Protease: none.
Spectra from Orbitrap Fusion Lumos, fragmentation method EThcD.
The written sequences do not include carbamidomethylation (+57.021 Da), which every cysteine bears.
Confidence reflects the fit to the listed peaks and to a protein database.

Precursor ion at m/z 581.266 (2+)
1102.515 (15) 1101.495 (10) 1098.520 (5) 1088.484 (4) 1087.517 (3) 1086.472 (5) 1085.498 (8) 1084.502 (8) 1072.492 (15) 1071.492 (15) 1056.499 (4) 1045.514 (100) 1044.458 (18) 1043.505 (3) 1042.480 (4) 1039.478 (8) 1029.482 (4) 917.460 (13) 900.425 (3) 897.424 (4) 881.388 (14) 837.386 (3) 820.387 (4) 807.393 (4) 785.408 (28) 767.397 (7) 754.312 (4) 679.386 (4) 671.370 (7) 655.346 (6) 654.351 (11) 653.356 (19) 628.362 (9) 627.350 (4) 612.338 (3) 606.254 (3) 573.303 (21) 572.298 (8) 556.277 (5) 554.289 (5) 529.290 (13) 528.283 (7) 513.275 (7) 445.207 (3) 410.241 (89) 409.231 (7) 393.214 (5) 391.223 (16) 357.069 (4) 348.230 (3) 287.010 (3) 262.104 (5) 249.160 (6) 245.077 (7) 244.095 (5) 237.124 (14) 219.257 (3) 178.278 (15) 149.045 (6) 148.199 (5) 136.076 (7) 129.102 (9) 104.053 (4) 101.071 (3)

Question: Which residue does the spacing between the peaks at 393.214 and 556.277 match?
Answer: The two peaks differ by 163.063; this matches tyrosine (Y), residue mass 163.063.

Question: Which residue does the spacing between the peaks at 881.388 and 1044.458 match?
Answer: The gap comes to 163.070. The residue that fits is tyrosine (Y), residue mass 163.063.

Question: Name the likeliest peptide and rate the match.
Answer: {"TYKYVNMQD": "99%"}

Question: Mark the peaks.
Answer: 101.071 Q immonium, 104.053 M immonium, 136.076 Y immonium, 237.124 a2, 244.095 y2-H2O, 245.077 y2-NH3, 262.104 y2, 393.214 b3, 409.231 c3-H, 410.241 c3, 528.283 a4, 556.277 b4, 572.298 c4-H, 573.303 c4, 606.254 y5, 627.350 a5, 655.346 b5, 754.312 z6+H, 785.408 c6-H, 881.388 z7, 900.425 b7, 917.460 c7, 1044.458 z8, 1045.514 c8

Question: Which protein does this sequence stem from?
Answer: NADH dehydrogenase [ubiquinone] iron-sulfur protein 8, mitochondrial (NDUFS8, O00217), residues 35 to 43.

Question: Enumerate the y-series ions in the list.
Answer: y2 and y5.